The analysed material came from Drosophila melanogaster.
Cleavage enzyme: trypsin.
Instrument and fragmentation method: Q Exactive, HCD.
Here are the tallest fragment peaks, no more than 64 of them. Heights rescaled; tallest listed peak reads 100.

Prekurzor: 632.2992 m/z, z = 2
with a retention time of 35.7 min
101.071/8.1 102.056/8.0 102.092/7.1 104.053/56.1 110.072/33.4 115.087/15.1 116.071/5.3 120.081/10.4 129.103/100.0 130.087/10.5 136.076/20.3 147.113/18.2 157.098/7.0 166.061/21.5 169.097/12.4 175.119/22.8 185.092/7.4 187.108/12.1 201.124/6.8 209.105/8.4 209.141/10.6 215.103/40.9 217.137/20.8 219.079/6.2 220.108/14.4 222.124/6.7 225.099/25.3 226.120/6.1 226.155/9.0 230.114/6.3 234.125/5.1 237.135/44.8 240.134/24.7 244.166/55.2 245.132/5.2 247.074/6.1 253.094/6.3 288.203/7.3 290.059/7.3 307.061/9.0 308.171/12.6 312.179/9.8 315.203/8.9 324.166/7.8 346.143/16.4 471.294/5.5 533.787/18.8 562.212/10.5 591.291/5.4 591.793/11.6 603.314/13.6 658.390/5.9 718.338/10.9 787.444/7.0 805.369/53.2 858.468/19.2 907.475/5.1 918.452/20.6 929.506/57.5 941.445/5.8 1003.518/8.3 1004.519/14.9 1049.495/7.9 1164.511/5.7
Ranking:
1) VDMLSDSSNAPK - almost certain
Mods: none
Elemental formula: C51H86N14O21S
Monoisotopic mass: 1262.5813 Da
Precursor error: +2.0 ppm
Intensity explained: 42%
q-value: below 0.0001
Measured neutral mass: 1262.584 Da
Residues whose order the peaks leave open: S7-N9
Ion assignments:
101.071/8.1(unassigned) 102.056/8.0(unassigned) 102.092/7.1(unassigned) 104.053/56.1(immonium M) 110.072/33.4(unassigned) 115.087/15.1(unassigned) 116.071/5.3(unassigned) 120.081/10.4(unassigned) 129.103/100.0(y1-H2O) 130.087/10.5(y1-NH3) 136.076/20.3(unassigned) 147.113/18.2(y1) 157.098/7.0(unassigned) 166.061/21.5(unassigned) 169.097/12.4(unassigned) 175.119/22.8(unassigned) 185.092/7.4(unassigned) 187.108/12.1(a2) 201.124/6.8(unassigned) 209.105/8.4(unassigned) 209.141/10.6(unassigned) 215.103/40.9(b2) 217.137/20.8(unassigned) 219.079/6.2(unassigned) 220.108/14.4(unassigned) 222.124/6.7(unassigned) 225.099/25.3(unassigned) 226.120/6.1(unassigned) 226.155/9.0(y2-H2O) 230.114/6.3(unassigned) 234.125/5.1(unassigned) 237.135/44.8(unassigned) 240.134/24.7(unassigned) 244.166/55.2(y2) 245.132/5.2(unassigned) 247.074/6.1(unassigned) 253.094/6.3(unassigned) 288.203/7.3(unassigned) 290.059/7.3(unassigned) 307.061/9.0(unassigned) 308.171/12.6(unassigned) 312.179/9.8(unassigned) 315.203/8.9(y3) 324.166/7.8(unassigned) 346.143/16.4(b3) 471.294/5.5(unassigned) 533.787/18.8(unassigned) 562.212/10.5(unassigned) 591.291/5.4(unassigned) 591.793/11.6(unassigned) 603.314/13.6(y6) 658.390/5.9(unassigned) 718.338/10.9(y7) 787.444/7.0(unassigned) 805.369/53.2(y8) 858.468/19.2(unassigned) 907.475/5.1(unassigned) 918.452/20.6(y9) 929.506/57.5(unassigned) 941.445/5.8(unassigned) 1003.518/8.3(unassigned) 1004.519/14.9(unassigned) 1049.495/7.9(y10) 1164.511/5.7(y11)